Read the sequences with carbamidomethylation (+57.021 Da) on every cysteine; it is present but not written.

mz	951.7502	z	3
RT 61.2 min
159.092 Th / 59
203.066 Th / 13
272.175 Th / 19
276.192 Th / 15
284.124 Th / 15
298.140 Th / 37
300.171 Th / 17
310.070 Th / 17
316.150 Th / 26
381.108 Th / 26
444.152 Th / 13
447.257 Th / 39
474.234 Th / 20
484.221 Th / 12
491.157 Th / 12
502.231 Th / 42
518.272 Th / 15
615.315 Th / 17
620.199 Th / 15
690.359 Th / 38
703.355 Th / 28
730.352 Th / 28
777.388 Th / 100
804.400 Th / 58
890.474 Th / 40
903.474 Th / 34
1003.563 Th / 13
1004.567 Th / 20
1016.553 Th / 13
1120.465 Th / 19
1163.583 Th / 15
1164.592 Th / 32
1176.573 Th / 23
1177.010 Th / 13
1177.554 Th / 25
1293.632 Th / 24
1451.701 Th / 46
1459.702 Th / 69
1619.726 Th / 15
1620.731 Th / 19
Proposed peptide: N(+0.98)SLWICSNEECPGECLVTGQSHFK
Chance of being right: 98%
Lower-ranked matches: none in contention
Elemental formula: C120H181N33O42S3 | Theoretical neutral mass: 2852.2204 Da | Error: +2.9 ppm | Cleavages seen: 11 of 23 | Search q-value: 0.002 | Protein match: von Willebrand factor (Vwf, Q8CIZ8) | Residues: 374-397 | Protein's organism: Mus musculus | Observed mass: 2852.229 Da | Stretches of unproven order: N1-S2, C6-E10, P12-C15, G19-Q20, S21-K24
Fragment assignments:
ion	m/z
y4	518.272
y6	703.355
y7	804.400
y8	903.474
y9	1016.553
y13	1459.702
y13++	730.352
y14	1619.726
b2	203.066
b3	316.150
b4	502.231
b5	615.315
b3-H2O	298.140
b4-H2O	484.221
a4	474.234
internal LW-CO	272.175
internal PGE	284.124
internal LW	300.171
internal ECPG	444.152
internal CSNE	491.157
imm. W	159.092
y14 isotope	1620.731

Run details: This sample is of Mus musculus origin. Experimental condition: genotype: wild type; material: platelet releasate; treatment: thrombin 0.5 U/ml; time: 5 min; sex: male. Protease: trypsin. MS instrument: Q Exactive HF | fragmentation: HCD.